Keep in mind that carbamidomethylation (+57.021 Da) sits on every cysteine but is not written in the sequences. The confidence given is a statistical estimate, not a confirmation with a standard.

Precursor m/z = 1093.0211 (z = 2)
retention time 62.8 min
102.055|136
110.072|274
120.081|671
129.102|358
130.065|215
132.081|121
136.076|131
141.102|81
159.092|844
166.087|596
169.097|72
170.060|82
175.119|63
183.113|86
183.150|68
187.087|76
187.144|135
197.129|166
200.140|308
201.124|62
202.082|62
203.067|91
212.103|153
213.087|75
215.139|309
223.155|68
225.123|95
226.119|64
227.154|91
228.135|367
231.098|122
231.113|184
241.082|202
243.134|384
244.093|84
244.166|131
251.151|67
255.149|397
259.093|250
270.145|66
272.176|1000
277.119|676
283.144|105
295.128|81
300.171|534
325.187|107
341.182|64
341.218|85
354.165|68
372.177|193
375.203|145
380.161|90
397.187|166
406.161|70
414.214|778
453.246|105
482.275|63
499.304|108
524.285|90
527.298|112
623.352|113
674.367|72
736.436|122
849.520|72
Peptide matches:
* WLNLFDEDKSGTIELEEF: fairly confident
Mods: none
Monoisotopic mass: 2184.0263 Da
Intensity explained: 68%
Cleavages seen: 6 of 17
Precursor neutral mass: 2184.028 Da
Specificity: one end was not made by the enzyme
Residues the ladder does not order: W1-L2, D6-E16
Marked peaks: 102.055 is imm E; 120.081 is imm F; 159.092 is imm W; 166.087 is y1; 187.144 is int. TI-CO; 197.129 is int. TI-H2O; 200.140 is int. LN-CO; 215.139 is int. TI; 225.123 is int. IE-H2O; 228.135 is int. LN; 231.098 is int. EE-CO; 241.082 is int. EE-H2O; 243.134 is int. IE; 259.093 is int. EE; 272.176 is a2; 277.119 is y2-H2O; 295.128 is y2; 300.171 is b2; 341.218 is int. LNL; 354.165 is int. ELE-H2O; 372.177 is int. ELE; 375.203 is int. NLF; 397.187 is b3-NH3; 406.161 is y3-H2O; 414.214 is b3; 499.304 is a4; 527.298 is b4; 674.367 is b5

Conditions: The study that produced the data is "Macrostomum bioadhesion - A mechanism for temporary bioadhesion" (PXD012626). The sample is from Macrostomum lignano. Recorded for this sample: strain: DV1. Digestion protease: trypsin. Recorded with HCD fragmentation (instrument: Q Exactive).